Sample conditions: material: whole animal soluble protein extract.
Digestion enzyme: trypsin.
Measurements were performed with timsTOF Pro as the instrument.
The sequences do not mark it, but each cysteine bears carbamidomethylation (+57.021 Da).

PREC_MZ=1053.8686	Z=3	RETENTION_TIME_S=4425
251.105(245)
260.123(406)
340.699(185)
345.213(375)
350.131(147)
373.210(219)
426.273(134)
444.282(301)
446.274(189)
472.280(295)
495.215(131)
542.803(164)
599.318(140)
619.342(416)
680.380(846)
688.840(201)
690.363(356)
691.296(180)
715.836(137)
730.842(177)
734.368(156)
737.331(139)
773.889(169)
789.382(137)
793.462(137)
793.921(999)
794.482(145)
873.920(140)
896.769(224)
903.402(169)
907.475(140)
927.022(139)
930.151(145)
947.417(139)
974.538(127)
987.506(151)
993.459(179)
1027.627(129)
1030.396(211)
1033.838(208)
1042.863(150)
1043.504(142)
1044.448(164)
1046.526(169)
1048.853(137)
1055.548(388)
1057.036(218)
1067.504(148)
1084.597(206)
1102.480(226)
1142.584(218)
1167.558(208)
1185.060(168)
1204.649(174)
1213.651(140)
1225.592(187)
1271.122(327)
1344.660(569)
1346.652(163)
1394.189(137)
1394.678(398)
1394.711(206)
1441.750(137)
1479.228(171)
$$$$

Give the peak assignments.
- 446.274: y4
- 680.380: y6 +PH
- 340.699: y6++
- 793.462: y7 +L
- 1084.597: y10 +GYA
- 542.803: y10++
- 1213.651: y11 +E
- 688.840: y12++ +Y
- 793.921: y14++ +PI
- 1055.548: y19++
- 1271.122: y24++
- 1344.660: y25++ +F
- 1394.189: y26++ +V
- 1479.228: y28++ +GI
- 260.123: b3 +TTG
- 373.210: b4 +I
- 472.280: b5 +V
- 619.342: b6 +F
- 734.368: b7 +D
- 993.459: b10 +SGD
- 1441.750: y27-H2O++
- 345.213: a4
- 444.282: a5

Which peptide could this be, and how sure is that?
TTGIVFDSGDGVSHTVPIYEGYALPHAISR [very high]

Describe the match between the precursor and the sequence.
The computed m/z is 1053.8630; the error is therefore +5.3 ppm.